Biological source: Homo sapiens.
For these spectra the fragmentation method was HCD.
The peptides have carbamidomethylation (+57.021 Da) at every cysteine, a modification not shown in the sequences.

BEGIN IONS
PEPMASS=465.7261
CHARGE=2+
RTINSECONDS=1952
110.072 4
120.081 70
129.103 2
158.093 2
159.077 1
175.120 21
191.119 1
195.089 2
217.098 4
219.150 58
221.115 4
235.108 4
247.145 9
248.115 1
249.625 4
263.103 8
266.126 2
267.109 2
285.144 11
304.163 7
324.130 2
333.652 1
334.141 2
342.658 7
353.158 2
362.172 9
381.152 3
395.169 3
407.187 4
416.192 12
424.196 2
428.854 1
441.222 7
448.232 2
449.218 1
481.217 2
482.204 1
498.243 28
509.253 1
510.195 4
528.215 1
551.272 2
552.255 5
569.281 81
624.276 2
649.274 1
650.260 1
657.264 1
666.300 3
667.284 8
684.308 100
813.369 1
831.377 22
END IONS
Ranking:
1. VFDAGHER: 99%
Mods: none
Molecular formula: C40H59N13O13
Monoisotopic mass: 929.4355 Da
Precursor error: +2.3 ppm
Backbone bonds with an ion: 7 of 7
From protein: DNA methyltransferase 1-associated protein 1 (DMAP1, Q9NPF5)
Taxon: Homo sapiens
Precursor neutral mass: 929.438 Da
Peak identities:
110.07 immonium H
120.08 immonium F
158.09 y1-NH3
175.12 y1
195.09 internal GH
219.15 a2
235.11 internal FD-CO
247.15 b2
249.63 y4^2
263.10 internal FD
266.13 internal AGH
267.11 internal HE
285.14 y5^2
304.16 y2
324.13 internal GHE
333.65 y6-H2O^2
334.14 y6-NH3^2
342.66 y6^2
362.17 b3
381.15 internal DAGH
395.17 internal AGHE
407.19 y7-H2O^2
416.19 y7^2
424.20 y3-NH3
441.22 y3
481.22 y4-NH3
498.24 y4
551.27 y5-H2O
552.26 y5-NH3
569.28 y5
666.30 y6-H2O
667.28 y6-NH3
684.31 y6
813.37 y7-H2O
831.38 y7